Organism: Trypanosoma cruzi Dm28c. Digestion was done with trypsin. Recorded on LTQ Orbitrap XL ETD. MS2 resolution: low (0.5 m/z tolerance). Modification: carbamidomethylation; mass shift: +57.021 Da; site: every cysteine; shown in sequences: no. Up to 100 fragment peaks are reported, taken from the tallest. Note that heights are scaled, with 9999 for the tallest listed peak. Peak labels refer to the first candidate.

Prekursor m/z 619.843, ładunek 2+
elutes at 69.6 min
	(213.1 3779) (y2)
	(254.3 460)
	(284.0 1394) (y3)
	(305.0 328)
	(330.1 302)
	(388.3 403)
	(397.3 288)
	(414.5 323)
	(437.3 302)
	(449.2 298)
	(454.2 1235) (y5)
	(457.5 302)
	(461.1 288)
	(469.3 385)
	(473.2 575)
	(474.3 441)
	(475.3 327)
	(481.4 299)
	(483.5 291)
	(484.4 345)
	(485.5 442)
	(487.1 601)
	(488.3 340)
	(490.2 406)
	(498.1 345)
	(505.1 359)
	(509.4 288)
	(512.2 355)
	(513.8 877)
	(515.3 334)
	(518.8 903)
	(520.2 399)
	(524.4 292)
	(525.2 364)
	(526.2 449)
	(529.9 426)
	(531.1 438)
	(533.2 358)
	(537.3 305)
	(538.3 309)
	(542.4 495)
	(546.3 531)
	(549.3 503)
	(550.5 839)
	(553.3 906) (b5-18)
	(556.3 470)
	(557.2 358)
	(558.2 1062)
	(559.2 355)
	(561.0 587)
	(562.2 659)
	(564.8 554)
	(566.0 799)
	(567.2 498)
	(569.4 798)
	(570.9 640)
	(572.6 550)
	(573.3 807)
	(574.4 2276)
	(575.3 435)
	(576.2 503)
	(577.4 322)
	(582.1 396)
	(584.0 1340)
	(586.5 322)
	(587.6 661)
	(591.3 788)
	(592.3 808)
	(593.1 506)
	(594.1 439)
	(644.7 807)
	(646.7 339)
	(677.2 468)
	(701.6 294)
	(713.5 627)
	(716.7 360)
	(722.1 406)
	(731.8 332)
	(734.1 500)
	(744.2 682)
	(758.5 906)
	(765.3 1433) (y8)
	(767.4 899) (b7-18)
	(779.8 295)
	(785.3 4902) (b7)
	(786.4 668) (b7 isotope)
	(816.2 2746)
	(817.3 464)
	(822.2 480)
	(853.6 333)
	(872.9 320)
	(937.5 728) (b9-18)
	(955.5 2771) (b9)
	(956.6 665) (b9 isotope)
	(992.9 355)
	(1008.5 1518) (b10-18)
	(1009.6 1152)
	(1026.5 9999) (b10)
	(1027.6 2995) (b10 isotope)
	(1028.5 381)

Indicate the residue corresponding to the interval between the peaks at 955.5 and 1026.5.
Taking the difference yields 71.0, in agreement with alanine (A), residue mass 71.0.

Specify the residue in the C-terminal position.
Proline [P].

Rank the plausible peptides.
QTPFPTLGIAPP (confidence 98%)